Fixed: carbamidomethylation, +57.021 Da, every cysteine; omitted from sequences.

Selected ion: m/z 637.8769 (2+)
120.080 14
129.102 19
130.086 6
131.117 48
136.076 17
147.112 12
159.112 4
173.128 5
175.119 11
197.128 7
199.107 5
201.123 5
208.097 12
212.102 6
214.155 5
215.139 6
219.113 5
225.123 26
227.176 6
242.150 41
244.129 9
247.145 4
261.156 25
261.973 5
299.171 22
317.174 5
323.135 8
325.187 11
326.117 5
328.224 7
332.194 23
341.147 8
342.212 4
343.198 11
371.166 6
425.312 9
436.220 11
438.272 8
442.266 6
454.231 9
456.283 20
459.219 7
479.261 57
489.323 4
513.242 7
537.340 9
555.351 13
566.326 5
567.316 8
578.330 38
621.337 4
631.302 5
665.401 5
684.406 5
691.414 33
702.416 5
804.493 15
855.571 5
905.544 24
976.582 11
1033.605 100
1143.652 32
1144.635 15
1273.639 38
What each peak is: 147.11 y1, 261.16 y2, 332.19 y3, 479.26 y4, 578.33 y5, 691.41 y6, 804.49 y7, 905.54 y8, 976.58 y9, 1033.61 y10, 242.15 b2, 299.17 b3, 129.10 y1-H2O, 130.09 y1-NH3, 244.13 y2-NH3, 1143.65 y11-H2O, 1144.64 y11-NH3, 225.12 b2-NH3, 454.23 b5-NH3, 566.33 b6-H2O, 567.32 b6-NH3, 214.16 a2, 197.13 int(TL-H2O), 215.14 int(TL), 219.11 int(FA), 227.18 int(LL), 247.15 int(VF), 328.22 int(TLL), 343.20 int(GATL), 120.08 Imm-F
Candidate: LQGATLLVFANK 99%
Modifications: none
Chemical formula: C59H99N15O16
Matched intensity: 65%
Cleavages seen: 10 of 11
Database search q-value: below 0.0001
From protein: ADP-ribosylation factor-like protein 2 (g.9583, A0A1B6EZQ5)
Measured neutral mass: 1273.739 Da
Residues the ladder does not order: L1-Q2

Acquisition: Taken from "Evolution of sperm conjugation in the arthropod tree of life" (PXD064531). The sample: organism: Cuerna striata; material: spermatostyles (pooled from several males); extract: SDS-PAGE gel slice, in-gel tryptic digest; fraction: gel slice 4. Enzymatic digestion was performed using trypsin. Source instrument: Orbitrap Fusion Lumos.